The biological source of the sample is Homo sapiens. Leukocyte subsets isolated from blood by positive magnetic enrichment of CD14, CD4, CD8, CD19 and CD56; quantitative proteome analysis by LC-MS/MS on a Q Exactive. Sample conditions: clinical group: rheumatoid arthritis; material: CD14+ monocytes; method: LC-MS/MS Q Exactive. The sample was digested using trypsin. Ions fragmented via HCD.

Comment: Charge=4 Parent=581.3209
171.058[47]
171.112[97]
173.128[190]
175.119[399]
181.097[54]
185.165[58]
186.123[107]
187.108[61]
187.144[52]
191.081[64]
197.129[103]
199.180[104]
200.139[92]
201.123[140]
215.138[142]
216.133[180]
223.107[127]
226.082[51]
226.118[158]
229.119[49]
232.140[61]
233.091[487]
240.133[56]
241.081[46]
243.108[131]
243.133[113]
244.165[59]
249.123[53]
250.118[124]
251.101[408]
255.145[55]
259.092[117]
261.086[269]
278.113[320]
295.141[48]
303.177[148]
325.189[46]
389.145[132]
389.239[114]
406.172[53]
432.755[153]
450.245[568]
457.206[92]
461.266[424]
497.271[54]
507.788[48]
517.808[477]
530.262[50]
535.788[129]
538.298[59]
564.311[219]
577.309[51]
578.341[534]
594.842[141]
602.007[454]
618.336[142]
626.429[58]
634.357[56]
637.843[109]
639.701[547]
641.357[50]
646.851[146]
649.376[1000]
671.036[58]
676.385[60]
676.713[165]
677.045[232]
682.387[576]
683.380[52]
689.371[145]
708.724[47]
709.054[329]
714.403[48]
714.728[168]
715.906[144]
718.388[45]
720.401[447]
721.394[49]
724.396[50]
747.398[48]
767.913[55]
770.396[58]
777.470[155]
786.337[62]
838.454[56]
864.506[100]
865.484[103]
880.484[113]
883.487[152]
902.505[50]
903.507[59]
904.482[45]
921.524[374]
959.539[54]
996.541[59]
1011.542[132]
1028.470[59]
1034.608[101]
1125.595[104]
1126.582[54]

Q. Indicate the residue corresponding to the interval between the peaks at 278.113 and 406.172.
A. The distance between the peaks is 128.059, which fits the residue mass of glutamine (Q), 128.059.

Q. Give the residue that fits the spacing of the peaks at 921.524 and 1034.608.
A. The distance between the peaks is 113.084, which fits the residue mass of leucine or isoleucine (L/I), 113.084.

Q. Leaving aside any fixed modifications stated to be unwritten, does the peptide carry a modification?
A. None to report.

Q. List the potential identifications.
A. YNQLLRIEEELGSKAKFAGR
How sure: high, 99%

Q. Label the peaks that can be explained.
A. 649.38 y6 | 682.39 y18+++ | 450.25 y4 | 639.70 y17+++ | 578.34 y5 | 517.81 y10++ | 602.01 y16+++ | 720.40 y19+++ | 461.27 y9++ | 175.12 y1 | 921.52 y9 | 278.11 b2 | 261.09 b2-NH3 | 564.31 y15+++ | 216.13 internal SK | 777.47 y7 | 432.76 y8++ | 303.18 y3 | 646.85 y12++ | 215.14 internal IE-CO | 389.15 b3-NH3 | 243.11 internal NQ | 250.12 a2 | 259.09 internal EE | 389.24 y7++ | 243.13 internal IE | 637.84 y12-H2O++ | 1034.61 y10 | 864.51 y8 | 171.11 internal LG | 200.14 internal KA | 232.14 y2 | 903.51 y9-H2O | 767.91 y14++ | 406.17 b3 | 902.51 y16++ | 241.08 internal EE-H2O | 325.19 y6++

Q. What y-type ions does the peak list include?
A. y1, y2, y3, y4, y5, y6, y7, y8, y9, y10, y12, y14, y15, y16, y17, y18 and y19.